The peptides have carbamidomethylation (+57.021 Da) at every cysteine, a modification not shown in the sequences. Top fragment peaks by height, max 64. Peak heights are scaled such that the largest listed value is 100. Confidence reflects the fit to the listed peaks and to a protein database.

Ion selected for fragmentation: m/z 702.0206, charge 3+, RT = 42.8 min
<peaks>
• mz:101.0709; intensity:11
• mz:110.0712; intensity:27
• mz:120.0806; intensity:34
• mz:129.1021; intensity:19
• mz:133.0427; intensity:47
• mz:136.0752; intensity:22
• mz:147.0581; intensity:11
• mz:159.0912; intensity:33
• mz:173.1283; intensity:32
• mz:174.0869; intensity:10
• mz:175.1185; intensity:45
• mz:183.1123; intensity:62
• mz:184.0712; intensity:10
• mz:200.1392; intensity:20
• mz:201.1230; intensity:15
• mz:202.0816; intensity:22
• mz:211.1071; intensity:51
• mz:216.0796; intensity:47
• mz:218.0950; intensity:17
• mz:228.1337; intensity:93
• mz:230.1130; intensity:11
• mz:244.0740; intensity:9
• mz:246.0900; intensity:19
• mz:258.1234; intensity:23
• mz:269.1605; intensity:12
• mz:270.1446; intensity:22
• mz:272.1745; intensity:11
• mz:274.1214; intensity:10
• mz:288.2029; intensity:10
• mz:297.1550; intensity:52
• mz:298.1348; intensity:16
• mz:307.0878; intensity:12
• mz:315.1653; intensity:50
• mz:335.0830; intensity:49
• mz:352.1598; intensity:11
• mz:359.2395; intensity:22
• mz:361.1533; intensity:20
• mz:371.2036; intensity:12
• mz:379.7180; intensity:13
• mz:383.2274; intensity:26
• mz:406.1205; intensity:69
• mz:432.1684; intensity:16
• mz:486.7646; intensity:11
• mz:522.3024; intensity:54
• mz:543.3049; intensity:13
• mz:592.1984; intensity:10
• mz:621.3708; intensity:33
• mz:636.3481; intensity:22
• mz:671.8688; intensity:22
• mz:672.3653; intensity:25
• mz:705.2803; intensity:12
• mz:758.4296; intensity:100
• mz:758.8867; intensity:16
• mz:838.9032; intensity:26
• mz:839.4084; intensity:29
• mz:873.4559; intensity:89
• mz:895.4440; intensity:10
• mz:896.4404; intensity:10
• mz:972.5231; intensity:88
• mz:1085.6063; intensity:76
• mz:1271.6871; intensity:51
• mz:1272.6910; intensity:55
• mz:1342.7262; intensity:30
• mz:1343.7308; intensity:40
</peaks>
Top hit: (carb)-LNSLCMAWLVDHVYAIR (near certain, 99%)
Formula: C94H146N26O25S2; Error: +0.3 ppm; Bonds covered: 11 of 16; Precursor neutral mass: 2103.040 Da; Residues the ladder does not order: L1-M6
Assigned peaks: 110.0712 imm. H, 129.1021 a(1), 133.0427 imm. C(cam), 136.0752 imm. Y, 159.0912 imm. W, 173.1283 internal SL-CO, 174.0869 internal NS-CO, 175.1185 y(1), 183.1123 internal SL-H2O, 184.0712 internal NS-H2O, 201.1230 internal SL, 202.0816 internal NS, 258.1234 internal AW, 274.1214 internal LC, 288.2029 y(2), 297.1550 internal NSL-H2O, 315.1653 internal NSL, 352.1598 internal VDH, 359.2395 y(3), 361.1533 internal SLC, 371.2036 y(6)-NH3^2+, 379.7180 y(6)^2+, 486.7646 y(8)^2+, 522.3024 y(4), 543.3049 y(9)^2+, 621.3708 y(5), 636.3481 y(10)^2+, 671.8688 y(11)^2+, 672.3653 y(11)^2+ 13C, 758.4296 y(6), 873.4559 y(7), 972.5231 y(8), 1085.6063 y(9), 1271.6871 y(10), 1272.6910 y(10) 13C, 1342.7262 y(11), 1343.7308 y(11) 13C

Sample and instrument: This one is from Homo sapiens. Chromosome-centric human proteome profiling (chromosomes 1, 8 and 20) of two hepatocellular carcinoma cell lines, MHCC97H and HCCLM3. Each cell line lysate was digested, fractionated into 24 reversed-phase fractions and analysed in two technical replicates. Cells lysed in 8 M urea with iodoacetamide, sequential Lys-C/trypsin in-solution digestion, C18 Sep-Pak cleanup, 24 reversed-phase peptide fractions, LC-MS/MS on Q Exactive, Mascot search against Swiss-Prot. Sample conditions: run type: fraction series; strain: MHCC97H; material: cells; health: hepatocellular carcinoma; method: Q Exactive, data-dependent LC-MS/MS. For these spectra the fragmentation method was HCD.